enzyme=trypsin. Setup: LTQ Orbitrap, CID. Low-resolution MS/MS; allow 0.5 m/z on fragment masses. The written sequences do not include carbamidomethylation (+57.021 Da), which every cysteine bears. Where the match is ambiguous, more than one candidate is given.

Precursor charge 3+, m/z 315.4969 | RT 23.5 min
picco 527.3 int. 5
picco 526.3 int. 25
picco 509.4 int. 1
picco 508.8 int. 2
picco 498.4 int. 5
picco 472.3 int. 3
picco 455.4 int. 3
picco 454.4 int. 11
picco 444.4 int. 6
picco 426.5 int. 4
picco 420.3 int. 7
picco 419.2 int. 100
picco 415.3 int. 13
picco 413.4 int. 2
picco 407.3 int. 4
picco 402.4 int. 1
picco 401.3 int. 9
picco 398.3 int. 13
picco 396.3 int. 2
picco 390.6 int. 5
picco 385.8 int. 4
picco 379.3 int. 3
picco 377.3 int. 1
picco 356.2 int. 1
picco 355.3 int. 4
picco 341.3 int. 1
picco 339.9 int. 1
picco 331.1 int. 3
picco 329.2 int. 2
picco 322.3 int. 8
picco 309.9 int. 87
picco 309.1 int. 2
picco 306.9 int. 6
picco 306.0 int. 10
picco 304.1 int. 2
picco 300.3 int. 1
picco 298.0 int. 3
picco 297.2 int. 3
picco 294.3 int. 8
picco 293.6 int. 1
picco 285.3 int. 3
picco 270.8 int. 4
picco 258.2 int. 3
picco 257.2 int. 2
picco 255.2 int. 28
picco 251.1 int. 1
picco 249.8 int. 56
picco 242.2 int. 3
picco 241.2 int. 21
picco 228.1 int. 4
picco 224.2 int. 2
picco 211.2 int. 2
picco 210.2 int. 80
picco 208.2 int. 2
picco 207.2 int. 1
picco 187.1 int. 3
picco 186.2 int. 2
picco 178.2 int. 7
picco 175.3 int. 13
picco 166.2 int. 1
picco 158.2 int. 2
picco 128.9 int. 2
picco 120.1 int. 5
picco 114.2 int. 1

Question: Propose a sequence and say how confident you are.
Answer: FHLQPM[+15.9949]R
Confidence: probable, 85%
Runners-up: FHLQP[+15.9949]MR (unlikely, 10%)
Positional isomers that this scan does not fully resolve.

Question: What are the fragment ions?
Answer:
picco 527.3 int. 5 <b4+i>
picco 526.3 int. 25 <b4>
picco 509.4 int. 1 <?>
picco 508.8 int. 2 <?>
picco 498.4 int. 5 <?>
picco 472.3 int. 3 <?>
picco 455.4 int. 3 <?>
picco 454.4 int. 11 <?>
picco 444.4 int. 6 <?>
picco 426.5 int. 4 <?>
picco 420.3 int. 7 <y3+i>
picco 419.2 int. 100 <y3>
picco 415.3 int. 13 <?>
picco 413.4 int. 2 <?>
picco 407.3 int. 4 <?>
picco 402.4 int. 1 <y3-H2O+i>
picco 401.3 int. 9 <y3-H2O>
picco 398.3 int. 13 <b3>
picco 396.3 int. 2 <?>
picco 390.6 int. 5 <?>
picco 385.8 int. 4 <b6(2+)>
picco 379.3 int. 3 <?>
picco 377.3 int. 1 <?>
picco 356.2 int. 1 <?>
picco 355.3 int. 4 <?>
picco 341.3 int. 1 <?>
picco 339.9 int. 1 <?>
picco 331.1 int. 3 <?>
picco 329.2 int. 2 <?>
picco 322.3 int. 8 <?>
picco 309.9 int. 87 <p-H2O(3+)>
picco 309.1 int. 2 <?>
picco 306.9 int. 6 <?>
picco 306.0 int. 10 <?>
picco 304.1 int. 2 <?>
picco 300.3 int. 1 <?>
picco 298.0 int. 3 <?>
picco 297.2 int. 3 <?>
picco 294.3 int. 8 <?>
picco 293.6 int. 1 <?>
picco 285.3 int. 3 <b2>
picco 270.8 int. 4 <?>
picco 258.2 int. 3 <?>
picco 257.2 int. 2 <?>
picco 255.2 int. 28 <?>
picco 251.1 int. 1 <?>
picco 249.8 int. 56 <?>
picco 242.2 int. 3 <?>
picco 241.2 int. 21 <?>
picco 228.1 int. 4 <?>
picco 224.2 int. 2 <?>
picco 211.2 int. 2 <?>
picco 210.2 int. 80 <y3(2+)>
picco 208.2 int. 2 <?>
picco 207.2 int. 1 <?>
picco 187.1 int. 3 <?>
picco 186.2 int. 2 <?>
picco 178.2 int. 7 <?>
picco 175.3 int. 13 <y1>
picco 166.2 int. 1 <?>
picco 158.2 int. 2 <y1-NH3>
picco 128.9 int. 2 <?>
picco 120.1 int. 5 <?>
picco 114.2 int. 1 <?>